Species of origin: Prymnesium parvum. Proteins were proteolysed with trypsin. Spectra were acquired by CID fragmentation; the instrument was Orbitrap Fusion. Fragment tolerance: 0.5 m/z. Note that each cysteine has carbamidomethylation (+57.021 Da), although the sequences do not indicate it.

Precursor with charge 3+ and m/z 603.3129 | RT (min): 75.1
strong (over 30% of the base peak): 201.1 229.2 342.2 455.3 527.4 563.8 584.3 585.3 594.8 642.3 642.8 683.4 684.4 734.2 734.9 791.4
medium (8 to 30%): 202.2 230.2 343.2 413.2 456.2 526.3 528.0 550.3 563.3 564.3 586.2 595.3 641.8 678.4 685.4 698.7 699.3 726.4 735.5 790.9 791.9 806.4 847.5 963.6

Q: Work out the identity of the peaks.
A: 455.3 is y_5, 584.3 is y_6, 683.4 is y_7, 641.8 is y_12(2+), 698.7 is y_13(2+), 734.2 is y_14(2+), 790.9 is y_15(2+), 527.4 is y_15(3+), 229.2 is b_2, 342.2 is b_3, 413.2 is b_4, 526.3 is b_5, 563.3 is b_10(2+), 726.4 is b_13(2+), 201.1 is a_2

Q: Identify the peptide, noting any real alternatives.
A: DLIALGHNQYVEPGPGK
Confidence: very high
Alternatives: nothing close

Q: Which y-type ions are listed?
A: y5, y6, y7, y12, y13, y14 and y15.